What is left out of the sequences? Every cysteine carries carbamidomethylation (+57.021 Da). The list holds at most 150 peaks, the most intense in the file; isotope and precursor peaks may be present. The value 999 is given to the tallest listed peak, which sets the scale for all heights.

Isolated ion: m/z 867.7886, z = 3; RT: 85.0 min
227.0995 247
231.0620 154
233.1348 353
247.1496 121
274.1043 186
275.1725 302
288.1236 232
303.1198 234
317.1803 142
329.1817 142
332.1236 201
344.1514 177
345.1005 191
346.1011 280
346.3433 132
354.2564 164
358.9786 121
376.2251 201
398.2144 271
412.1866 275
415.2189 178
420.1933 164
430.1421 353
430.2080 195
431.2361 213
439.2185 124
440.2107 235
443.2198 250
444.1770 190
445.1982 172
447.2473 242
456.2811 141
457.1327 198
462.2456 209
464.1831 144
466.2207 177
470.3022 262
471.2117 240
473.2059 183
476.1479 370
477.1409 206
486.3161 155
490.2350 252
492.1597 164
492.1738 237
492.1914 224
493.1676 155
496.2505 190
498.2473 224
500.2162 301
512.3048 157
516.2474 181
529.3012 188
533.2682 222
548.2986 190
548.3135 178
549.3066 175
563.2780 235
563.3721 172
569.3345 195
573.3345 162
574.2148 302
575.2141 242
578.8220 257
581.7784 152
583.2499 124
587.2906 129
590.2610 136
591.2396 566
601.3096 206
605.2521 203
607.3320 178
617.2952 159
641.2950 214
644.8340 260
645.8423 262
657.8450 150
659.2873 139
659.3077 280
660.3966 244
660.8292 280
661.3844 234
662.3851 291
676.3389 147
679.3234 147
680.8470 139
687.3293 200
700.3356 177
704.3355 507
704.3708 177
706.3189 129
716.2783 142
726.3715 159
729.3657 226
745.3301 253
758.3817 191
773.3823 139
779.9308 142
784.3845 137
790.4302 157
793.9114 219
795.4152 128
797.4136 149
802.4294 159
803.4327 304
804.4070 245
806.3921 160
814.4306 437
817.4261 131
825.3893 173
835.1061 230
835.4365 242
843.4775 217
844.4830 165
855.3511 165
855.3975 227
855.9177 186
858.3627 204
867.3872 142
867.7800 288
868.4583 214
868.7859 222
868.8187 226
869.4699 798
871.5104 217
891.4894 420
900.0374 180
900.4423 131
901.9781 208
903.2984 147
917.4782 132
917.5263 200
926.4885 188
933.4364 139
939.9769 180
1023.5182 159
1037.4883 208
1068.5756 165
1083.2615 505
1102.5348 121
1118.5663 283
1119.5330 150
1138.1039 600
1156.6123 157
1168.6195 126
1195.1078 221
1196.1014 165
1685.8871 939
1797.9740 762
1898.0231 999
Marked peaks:
  275.1725 y2
  376.2251 y3
  415.2189 a4
  443.2198 b4
  447.2473 y4
  492.1738 internal N(+0.98)DNF
  548.2986 y5
  578.8220 y11 2+
  661.3844 y6
  704.3355 b6
  793.9114 y15 2+
  869.4699 y8
  891.4894 y17-NH3 2+
  1156.6123 y11
  1195.1078 y22 2+
  1685.8871 y16
  1898.0231 y18
Top candidate: VIN(+0.98)DNFVIVEGLMSTVHAITATQK
Estimated confidence: 65%
Alternative assignments: VINDN(+0.98)FVIVEGLMSTVHAITATQK (prob. 30%)
The fragments leave the site open.
Observed mass: 2600.344 Da

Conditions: Sample details: extract: PBS wash with protease inhibitors. Proteins were digested with trypsin. Data were collected on timsTOF Pro.